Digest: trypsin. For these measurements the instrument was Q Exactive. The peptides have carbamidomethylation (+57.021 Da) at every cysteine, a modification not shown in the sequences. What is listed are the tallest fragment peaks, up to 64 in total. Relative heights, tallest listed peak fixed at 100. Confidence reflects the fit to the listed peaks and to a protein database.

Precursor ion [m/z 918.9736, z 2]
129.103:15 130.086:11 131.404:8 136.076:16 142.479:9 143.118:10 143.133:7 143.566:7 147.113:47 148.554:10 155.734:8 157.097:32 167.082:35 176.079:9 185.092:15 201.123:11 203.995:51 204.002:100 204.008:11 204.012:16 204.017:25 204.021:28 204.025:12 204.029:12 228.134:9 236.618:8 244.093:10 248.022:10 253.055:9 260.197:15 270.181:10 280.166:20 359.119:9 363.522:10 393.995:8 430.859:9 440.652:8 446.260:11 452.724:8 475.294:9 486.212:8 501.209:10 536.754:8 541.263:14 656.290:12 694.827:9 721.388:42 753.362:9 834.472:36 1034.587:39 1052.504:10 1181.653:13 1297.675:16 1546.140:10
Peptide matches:
- PSLNEDFSILGFADAIK, probability 99%
Mods: none
Formula: C84H129N19O27
Theoretical neutral mass: 1835.9305 Da
Precursor mass error: +1.2 ppm
Explained intensity: 42%
Bond coverage: 9 of 16
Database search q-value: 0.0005
Neutral mass: 1835.933 Da
Marked peaks: y1 = 147.11, y7 = 721.39, y10 = 1034.59, y8 = 834.47, b2-H2O = 167.08, a2 = 157.10, b3-H2O = 280.17, b2 = 185.09, y2 = 260.20, y1-H2O = 129.10, b5 = 541.26, y11 = 1181.65, b6 = 656.29, y4 = 446.26, y1-NH3 = 130.09, a3 = 270.18, internal-NED = 359.12